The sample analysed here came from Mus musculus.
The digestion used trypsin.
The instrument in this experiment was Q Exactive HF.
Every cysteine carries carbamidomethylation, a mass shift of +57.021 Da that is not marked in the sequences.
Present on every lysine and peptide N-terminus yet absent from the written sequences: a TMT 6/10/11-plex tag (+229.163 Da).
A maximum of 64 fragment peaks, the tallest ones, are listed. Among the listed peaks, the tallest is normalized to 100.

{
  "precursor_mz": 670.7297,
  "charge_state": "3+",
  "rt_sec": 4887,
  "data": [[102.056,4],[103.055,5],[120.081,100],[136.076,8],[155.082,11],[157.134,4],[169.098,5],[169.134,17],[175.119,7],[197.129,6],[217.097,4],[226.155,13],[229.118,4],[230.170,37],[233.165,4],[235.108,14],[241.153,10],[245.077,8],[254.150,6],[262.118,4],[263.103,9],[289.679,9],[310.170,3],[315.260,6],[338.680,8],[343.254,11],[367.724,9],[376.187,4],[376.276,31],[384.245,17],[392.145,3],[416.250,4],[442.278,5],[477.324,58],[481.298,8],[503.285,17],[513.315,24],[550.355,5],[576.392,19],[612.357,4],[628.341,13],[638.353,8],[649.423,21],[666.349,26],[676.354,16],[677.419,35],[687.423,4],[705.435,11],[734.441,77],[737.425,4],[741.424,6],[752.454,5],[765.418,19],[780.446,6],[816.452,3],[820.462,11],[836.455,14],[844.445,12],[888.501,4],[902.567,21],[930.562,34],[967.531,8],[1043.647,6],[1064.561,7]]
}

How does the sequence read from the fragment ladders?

Precursor: m/z 670.7297; charge: 3+; neutral mass: 2009.167 Da.

In the y series, reading runs from the C-terminus and begins at water plus a proton (19.018):
y1 376.276: +357.258 = K(+229.16)
y2 477.324: +101.048 = T
y3 576.392: +99.068 = V
y4 705.435: +129.043 = E
y5 820.462: +115.027 = D
y6 967.531: +147.069 = F
Between the last y ion and the whole peptide (MH+): 1042.64 = residues not identified by this step

b series (read from the N-terminus; start 1.007, a proton):
b2 384.245: +383.238 = possibly G + P, after taking off the terminal +229.16
b3 481.298: +97.053 = P
b5 677.419: +196.121 = possibly P + V
b6 734.441: +57.022 = G
b8 930.562: +196.121 = possibly P + V
b9 1043.647: +113.085 = L/I

These steps get as far as <gap 383.238>P<gap 196.121>G<gap 196.121>LFDEVTK, leaving the gaps open. Mass does not tell L from I, so L stands for either.

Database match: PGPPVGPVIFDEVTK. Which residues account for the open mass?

The gap of 383.238 is (+229.16)-PG, calculated 383.237.
The gap of 196.121 is PV, calculated 196.121.
The gap of 196.121 is PV, calculated 196.121.
The peptide's calculated mass is 2009.160 Da.

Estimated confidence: very strong
Fragment assignments: imm. E = 102.056 | imm. F = 120.081 | internal GP = 155.082 | internal PV-CO = 169.134 | internal PV = 197.129 | internal EV = 229.118 | intact tag = 230.170 | internal FD-CO = 235.108 | internal DE = 245.077 | internal PVG = 254.150 | internal FD = 263.103 | internal IFD = 376.187 | y1 = 376.276 | b2 = 384.245 | internal FDE = 392.145 | y2 = 477.324 | b3 = 481.298 | y3 = 576.392 | a5 = 649.423 | b5 = 677.419 | y4-H2O = 687.423 | y4 = 705.435 | b6 = 734.441 | y5 = 820.462 | a8 = 902.567 | b8 = 930.562 | y6 = 967.531 | b9 = 1043.647